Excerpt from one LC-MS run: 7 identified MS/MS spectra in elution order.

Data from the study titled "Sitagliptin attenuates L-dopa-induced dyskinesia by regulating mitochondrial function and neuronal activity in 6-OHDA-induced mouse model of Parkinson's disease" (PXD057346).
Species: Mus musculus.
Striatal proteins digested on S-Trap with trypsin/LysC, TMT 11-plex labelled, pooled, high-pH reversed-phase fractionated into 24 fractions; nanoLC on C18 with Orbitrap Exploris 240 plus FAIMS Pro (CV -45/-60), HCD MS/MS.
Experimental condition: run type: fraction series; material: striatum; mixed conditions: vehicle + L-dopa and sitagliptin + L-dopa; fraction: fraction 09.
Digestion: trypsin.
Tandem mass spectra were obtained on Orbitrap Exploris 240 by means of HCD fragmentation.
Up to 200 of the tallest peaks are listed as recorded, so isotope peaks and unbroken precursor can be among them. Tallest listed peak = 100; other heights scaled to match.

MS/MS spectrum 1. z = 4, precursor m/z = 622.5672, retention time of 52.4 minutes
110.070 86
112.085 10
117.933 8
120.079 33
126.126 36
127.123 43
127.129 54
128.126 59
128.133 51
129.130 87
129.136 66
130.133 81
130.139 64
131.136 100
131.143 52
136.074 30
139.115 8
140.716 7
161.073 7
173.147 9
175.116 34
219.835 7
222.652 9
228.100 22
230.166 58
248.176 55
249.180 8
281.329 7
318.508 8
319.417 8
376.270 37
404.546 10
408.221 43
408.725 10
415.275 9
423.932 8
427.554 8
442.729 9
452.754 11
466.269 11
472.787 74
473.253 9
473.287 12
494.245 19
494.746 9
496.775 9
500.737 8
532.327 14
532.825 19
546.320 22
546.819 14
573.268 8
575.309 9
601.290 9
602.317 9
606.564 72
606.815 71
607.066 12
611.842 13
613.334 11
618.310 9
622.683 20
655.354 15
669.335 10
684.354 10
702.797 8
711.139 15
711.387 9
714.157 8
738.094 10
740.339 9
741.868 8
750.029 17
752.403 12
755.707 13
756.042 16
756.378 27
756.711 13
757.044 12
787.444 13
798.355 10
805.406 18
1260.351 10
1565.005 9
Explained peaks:
y1: 175.12
y3++: 222.65
y7++: 408.22
b3++: 415.28
b4++: 472.79
b5++: 546.32
b6++: 611.84
b7++: 655.35
y5-NH3: 613.33
precursor-CH4SO++++: 606.56
precursor-NH3++++: 618.31
Imm-R-NH3: 112.09
Imm-F: 120.08
intact tag: 230.17
tag reporter: 126.13
tag reporter: 127.12
tag reporter: 127.13
tag reporter: 128.13
tag reporter: 128.13
tag reporter: 129.13
tag reporter: 129.14
tag reporter: 130.13
tag reporter: 130.14
tag reporter: 131.14
tag reporter: 131.14
y7++ M+1: 408.73
b4++ M+1: 473.29
b5++ M+1: 546.82
precursor-CH4SO++++ M+1: 606.82
precursor-CH4SO++++ M+2: 607.07
Likeliest peptide: (tmt)-K(tmt)LEDFMSTM(ox)DANGERIR 98%

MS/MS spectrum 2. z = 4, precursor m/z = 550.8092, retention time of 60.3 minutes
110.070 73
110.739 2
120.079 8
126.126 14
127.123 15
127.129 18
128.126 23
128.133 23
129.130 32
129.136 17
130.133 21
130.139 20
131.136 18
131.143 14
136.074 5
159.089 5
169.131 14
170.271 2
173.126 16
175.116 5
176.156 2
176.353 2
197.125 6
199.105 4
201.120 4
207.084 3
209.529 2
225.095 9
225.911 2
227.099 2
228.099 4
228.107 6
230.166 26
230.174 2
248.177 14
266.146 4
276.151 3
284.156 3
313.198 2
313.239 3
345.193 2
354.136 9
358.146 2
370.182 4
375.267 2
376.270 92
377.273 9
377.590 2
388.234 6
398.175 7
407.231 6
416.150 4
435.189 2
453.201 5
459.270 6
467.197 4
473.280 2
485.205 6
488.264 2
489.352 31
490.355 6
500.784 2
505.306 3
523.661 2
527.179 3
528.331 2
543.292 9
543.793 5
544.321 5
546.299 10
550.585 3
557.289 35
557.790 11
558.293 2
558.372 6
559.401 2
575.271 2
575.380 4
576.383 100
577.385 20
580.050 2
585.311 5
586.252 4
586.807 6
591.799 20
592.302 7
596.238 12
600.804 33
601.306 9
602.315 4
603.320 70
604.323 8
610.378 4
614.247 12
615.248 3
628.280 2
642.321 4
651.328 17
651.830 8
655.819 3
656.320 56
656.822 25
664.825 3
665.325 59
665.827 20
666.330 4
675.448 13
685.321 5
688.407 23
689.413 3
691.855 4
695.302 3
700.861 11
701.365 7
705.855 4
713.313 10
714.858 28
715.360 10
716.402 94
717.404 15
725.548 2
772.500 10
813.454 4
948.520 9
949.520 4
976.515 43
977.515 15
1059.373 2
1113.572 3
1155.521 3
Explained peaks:
y1: 376.27
y2: 489.35
y3: 576.38
y4: 675.45
y5: 772.50
y8++: 544.32
b2: 388.23
b3: 459.27
b4: 546.30
b5: 603.32
b6: 716.40
b7: 813.45
b8: 976.52
b9: 1113.57
b9++: 557.29
b10++: 600.80
b11++: 665.33
b12++: 714.86
y3-H2O: 558.37
b5-H2O: 585.31
b10-H2O++: 591.80
b11-H2O++: 656.32
b12-H2O++: 705.86
a6: 688.41
a8: 948.52
internal VP-CO: 169.13
internal SL-CO: 173.13
internal VP: 197.13
internal SL: 201.12
internal HS-H2O: 207.08
internal HS: 225.10
internal PVS-H2O: 266.15
internal PVS: 284.16
internal HSE: 354.14
internal PYH: 398.18
internal HSEV: 453.20
internal PYHS: 485.21
internal PYHSE: 614.25
internal PYHSEV: 713.31
Imm-H: 110.07
Imm-Y: 136.07
intact tag: 230.17
tag reporter: 126.13
tag reporter: 127.12
tag reporter: 127.13
tag reporter: 128.13
tag reporter: 128.13
tag reporter: 129.13
tag reporter: 129.14
tag reporter: 130.13
tag reporter: 130.14
tag reporter: 131.14
tag reporter: 131.14
y1 M+1: 377.27
y2 M+1: 490.36
b9++ M+1: 557.79
b9++ M+2: 558.29
y3 M+1: 577.39
b10-H2O++ M+1: 592.30
b10++ M+1: 601.31
b5 M+1: 604.32
internal PYHSE M+1: 615.25
b11-H2O++ M+1: 656.82
b11++ M+1: 665.83
b11++ M+2: 666.33
a6 M+1: 689.41
b12++ M+1: 715.36
b6 M+1: 717.40
a8 M+1: 949.52
b8 M+1: 977.52
Likeliest peptide: (tmt)-SAASGIPYHSEVPVSLK(tmt) 99%

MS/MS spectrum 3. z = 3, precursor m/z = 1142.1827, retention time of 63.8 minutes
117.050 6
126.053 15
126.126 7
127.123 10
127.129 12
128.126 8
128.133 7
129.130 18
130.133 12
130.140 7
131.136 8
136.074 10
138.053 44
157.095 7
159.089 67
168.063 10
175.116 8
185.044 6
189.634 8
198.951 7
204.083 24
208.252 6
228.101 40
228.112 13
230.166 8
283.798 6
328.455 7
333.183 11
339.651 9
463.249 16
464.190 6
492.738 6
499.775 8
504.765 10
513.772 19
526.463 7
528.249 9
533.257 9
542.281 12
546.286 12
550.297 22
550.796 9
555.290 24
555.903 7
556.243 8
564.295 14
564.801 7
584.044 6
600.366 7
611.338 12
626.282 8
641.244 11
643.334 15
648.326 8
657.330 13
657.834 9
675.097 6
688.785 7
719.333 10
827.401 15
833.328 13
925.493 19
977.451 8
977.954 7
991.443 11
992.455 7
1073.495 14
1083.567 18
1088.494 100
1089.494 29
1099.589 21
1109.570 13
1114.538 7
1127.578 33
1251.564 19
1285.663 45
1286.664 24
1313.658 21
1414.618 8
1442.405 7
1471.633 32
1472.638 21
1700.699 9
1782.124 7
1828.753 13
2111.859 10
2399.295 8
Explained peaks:
y1: 175.12
y3: 333.18
y5: 533.26
y6: 719.33
y10: 991.44
y11: 1088.49
y12: 1251.56
y12++: 626.28
y13: 1414.62
y14: 1471.63
y17: 1700.70
y19: 1828.75
y22: 2111.86
b8: 925.49
b8++: 463.25
b9++: 513.77
b10: 1127.58
b10++: 564.30
b11: 1313.66
b11++: 657.33
b15++: 827.40
b19++: 977.45
b5-NH3: 611.34
b9-H2O++: 504.77
b10-H2O: 1109.57
b10-H2O++: 555.29
b11-H2O++: 648.33
a10: 1099.59
a11: 1285.66
internal PSGGAW: 556.24
Imm-Y: 136.07
Imm-W: 159.09
intact tag: 230.17
tag reporter: 126.13
tag reporter: 127.12
tag reporter: 127.13
tag reporter: 128.13
tag reporter: 128.13
tag reporter: 129.13
tag reporter: 130.13
tag reporter: 130.14
tag reporter: 131.14
b10++ M+1: 564.80
b11++ M+1: 657.83
b19++ M+1: 977.95
y11 M+1: 1089.49
a11 M+1: 1286.66
y14 M+1: 1472.64
Likeliest peptide: (tmt)-GRGGAPAETTWPGEGAGGDGYYPSGGAWAEASR 90%

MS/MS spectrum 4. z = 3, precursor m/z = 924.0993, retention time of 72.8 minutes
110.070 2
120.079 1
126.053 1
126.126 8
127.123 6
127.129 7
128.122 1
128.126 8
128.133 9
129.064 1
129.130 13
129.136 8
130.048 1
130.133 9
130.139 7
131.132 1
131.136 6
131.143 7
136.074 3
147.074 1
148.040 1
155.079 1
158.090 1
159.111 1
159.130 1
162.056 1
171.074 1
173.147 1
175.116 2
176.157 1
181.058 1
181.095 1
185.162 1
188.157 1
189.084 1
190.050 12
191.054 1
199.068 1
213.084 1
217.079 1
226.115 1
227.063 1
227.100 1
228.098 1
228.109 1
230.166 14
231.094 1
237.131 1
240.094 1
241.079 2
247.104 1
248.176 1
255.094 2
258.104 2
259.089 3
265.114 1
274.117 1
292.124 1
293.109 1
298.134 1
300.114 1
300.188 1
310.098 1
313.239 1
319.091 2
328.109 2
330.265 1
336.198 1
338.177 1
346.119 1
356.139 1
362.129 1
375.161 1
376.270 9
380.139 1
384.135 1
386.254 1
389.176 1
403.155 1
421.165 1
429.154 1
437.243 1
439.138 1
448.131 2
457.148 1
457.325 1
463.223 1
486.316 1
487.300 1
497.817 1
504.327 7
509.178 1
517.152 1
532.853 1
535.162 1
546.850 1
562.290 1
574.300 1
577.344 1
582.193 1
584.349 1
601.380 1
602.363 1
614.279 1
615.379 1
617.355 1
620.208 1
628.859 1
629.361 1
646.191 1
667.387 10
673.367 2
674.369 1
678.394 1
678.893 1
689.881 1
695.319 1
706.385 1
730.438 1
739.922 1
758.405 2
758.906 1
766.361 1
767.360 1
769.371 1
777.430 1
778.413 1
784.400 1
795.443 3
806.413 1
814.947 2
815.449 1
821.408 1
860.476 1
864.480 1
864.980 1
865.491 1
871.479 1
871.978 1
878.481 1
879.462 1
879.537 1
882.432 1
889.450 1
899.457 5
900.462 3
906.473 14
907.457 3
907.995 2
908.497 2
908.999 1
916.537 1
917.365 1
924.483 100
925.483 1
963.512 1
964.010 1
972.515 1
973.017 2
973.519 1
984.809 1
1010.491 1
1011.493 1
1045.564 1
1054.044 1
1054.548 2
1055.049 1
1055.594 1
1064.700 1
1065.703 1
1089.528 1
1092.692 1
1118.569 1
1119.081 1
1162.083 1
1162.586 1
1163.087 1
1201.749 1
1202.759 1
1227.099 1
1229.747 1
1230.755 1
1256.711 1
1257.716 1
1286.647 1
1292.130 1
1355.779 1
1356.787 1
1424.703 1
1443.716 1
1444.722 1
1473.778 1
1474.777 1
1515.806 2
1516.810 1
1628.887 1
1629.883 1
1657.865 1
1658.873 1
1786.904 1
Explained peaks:
y1: 175.12
y2: 338.18
y3: 437.24
y4: 574.30
y5: 673.37
y7: 899.46
y8: 1256.71
y8++: 628.86
y9: 1355.78
y9++: 678.39
y10: 1515.81
y10++: 758.41
y11: 1628.89
y11++: 814.95
y12++: 864.48
y13++: 908.00
y14++: 972.52
y15++: 1054.04
y16++: 1118.57
y17++: 1162.08
b1: 190.05
b2: 319.09
b3: 448.13
b4: 535.16
y1-NH3: 158.09
y6-H2O: 784.40
y7-NH3: 882.43
y14-H2O++: 963.51
b2-CH4SO: 255.09
b3-CH4SO: 384.14
b4-H2O: 517.15
b5-H2O: 646.19
a1: 162.06
internal SVL: 300.19
internal EES-H2O: 328.11
internal VHV: 336.20
internal EES: 346.12
internal SEY-H2O: 362.13
internal SEY: 380.14
internal PEVH: 463.22
internal ESEY: 509.18
internal PEVHV: 562.29
internal K(tmt)PE: 584.35
internal C(cam)VK(tmt): 617.36
internal LC(cam)VK(tmt): 730.44
Imm-H: 110.07
Imm-Y: 136.07
intact tag: 230.17
tag reporter: 126.13
tag reporter: 127.12
tag reporter: 127.13
tag reporter: 128.12
tag reporter: 128.13
tag reporter: 128.13
tag reporter: 129.13
tag reporter: 129.14
tag reporter: 130.13
tag reporter: 130.14
tag reporter: 131.13
tag reporter: 131.14
tag reporter: 131.14
b1 M+1: 191.05
y8++ M+1: 629.36
y5 M+1: 674.37
y9++ M+1: 678.89
y10++ M+1: 758.91
y11++ M+1: 815.45
y12++ M+1: 864.98
y7 M+1: 900.46
y13++ M+1: 908.50
y13++ M+2: 909.00
y14-H2O++ M+1: 964.01
y14++ M+1: 973.02
y14++ M+2: 973.52
y16++ M+1: 1119.08
y17++ M+1: 1162.59
y17++ M+2: 1163.09
y8 M+1: 1257.72
y9 M+1: 1356.79
y10 M+1: 1516.81
y11 M+1: 1629.88
Likeliest peptide: (ac)-M(ox)EESEYESVLC(cam)VK(tmt)PEVHVYR 99%

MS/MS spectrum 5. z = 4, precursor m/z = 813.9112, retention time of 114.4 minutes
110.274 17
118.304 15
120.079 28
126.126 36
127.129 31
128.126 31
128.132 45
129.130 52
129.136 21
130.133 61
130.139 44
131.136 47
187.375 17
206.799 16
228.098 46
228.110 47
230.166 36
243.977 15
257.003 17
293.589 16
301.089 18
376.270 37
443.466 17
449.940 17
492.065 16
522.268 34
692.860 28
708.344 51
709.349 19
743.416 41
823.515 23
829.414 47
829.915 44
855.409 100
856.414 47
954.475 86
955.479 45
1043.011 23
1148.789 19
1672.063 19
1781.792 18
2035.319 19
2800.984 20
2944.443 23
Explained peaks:
y1: 376.27
y7++: 692.86
y9++: 829.41
y13++: 1043.01
b2: 522.27
b3: 708.34
b4: 855.41
b5: 954.48
Imm-F: 120.08
intact tag: 230.17
tag reporter: 126.13
tag reporter: 127.13
tag reporter: 128.13
tag reporter: 128.13
tag reporter: 129.13
tag reporter: 129.14
tag reporter: 130.13
tag reporter: 130.14
tag reporter: 131.14
b3 M+1: 709.35
y9++ M+1: 829.92
b4 M+1: 856.41
b5 M+1: 955.48
Likeliest peptide: (tmt)-EYWFVLTAENLSWYK(tmt)DDEEK(tmt) 90%

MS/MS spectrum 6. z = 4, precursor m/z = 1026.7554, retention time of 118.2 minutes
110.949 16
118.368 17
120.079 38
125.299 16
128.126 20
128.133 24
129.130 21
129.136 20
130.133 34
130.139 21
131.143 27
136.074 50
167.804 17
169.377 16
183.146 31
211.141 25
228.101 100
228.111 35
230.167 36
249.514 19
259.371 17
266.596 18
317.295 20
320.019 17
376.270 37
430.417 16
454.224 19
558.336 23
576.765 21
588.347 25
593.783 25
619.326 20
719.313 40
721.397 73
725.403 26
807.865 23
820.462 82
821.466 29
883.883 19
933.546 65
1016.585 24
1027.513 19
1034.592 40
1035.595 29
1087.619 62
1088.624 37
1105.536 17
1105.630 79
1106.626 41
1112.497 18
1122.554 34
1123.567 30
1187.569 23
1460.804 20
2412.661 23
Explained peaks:
y1: 376.27
y8++: 593.78
b3: 558.34
b4: 721.40
b5: 820.46
b6: 933.55
b7: 1034.59
b8: 1105.63
y3-CH4SO: 588.35
y4-CH4SO: 725.40
y7-NH3: 1112.50
y8-CH4SO: 1122.55
b7-H2O: 1016.59
b8-H2O: 1087.62
b11-H2O: 1460.80
internal PI-CO: 183.15
internal PI: 211.14
internal PIYSEE: 719.31
Imm-F: 120.08
Imm-Y: 136.07
intact tag: 230.17
tag reporter: 128.13
tag reporter: 128.13
tag reporter: 129.13
tag reporter: 129.14
tag reporter: 130.13
tag reporter: 130.14
tag reporter: 131.14
b5 M+1: 821.47
b7 M+1: 1035.60
b8-H2O M+1: 1088.62
b8 M+1: 1106.63
y8-CH4SO M+1: 1123.57
Likeliest peptide: (tmt)-IQSYVLTAPIYSEEALFIASFESEGPENHM(ox)EK(tmt) 90%

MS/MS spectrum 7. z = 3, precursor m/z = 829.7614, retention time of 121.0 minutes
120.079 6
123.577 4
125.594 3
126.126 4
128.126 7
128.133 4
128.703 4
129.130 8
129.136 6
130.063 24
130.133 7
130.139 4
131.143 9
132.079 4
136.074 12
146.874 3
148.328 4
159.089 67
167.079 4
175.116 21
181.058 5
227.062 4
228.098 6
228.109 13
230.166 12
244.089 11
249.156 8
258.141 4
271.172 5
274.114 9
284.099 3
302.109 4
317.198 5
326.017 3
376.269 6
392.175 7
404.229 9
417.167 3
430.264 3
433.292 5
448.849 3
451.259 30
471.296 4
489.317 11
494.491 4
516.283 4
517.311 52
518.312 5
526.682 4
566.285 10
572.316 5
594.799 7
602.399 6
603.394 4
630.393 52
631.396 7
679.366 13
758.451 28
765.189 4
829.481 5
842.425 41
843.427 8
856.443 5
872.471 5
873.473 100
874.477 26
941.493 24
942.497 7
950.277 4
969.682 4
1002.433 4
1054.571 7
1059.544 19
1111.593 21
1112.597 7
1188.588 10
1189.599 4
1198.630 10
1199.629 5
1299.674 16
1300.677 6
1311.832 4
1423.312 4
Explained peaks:
y1: 175.12
y3: 451.26
y4: 566.29
y5: 679.37
y6: 842.43
y7: 941.49
y8: 1054.57
y9: 1111.59
y10: 1198.63
y11: 1299.67
b1: 317.20
b2: 404.23
b3: 517.31
b4: 630.39
b5: 758.45
b6: 873.47
b7: 1059.54
b8: 1188.59
y2-NH3: 271.17
b6-NH3: 856.44
a3: 489.32
a4: 602.40
internal QD: 244.09
internal SGL: 258.14
internal DW-CO: 274.11
internal DW: 302.11
internal YLD: 392.18
internal WET: 417.17
Imm-Y: 136.07
Imm-W: 159.09
intact tag: 230.17
tag reporter: 126.13
tag reporter: 128.13
tag reporter: 128.13
tag reporter: 129.13
tag reporter: 129.14
tag reporter: 130.13
tag reporter: 130.14
tag reporter: 131.14
b3 M+1: 518.31
b4 M+1: 631.40
y6 M+1: 843.43
b6 M+1: 874.48
y7 M+1: 942.50
y9 M+1: 1112.60
b8 M+1: 1189.60
y10 M+1: 1199.63
y11 M+1: 1300.68
Likeliest peptide: (tmt)-SSLIQDWETSGLVYLDYIR 99%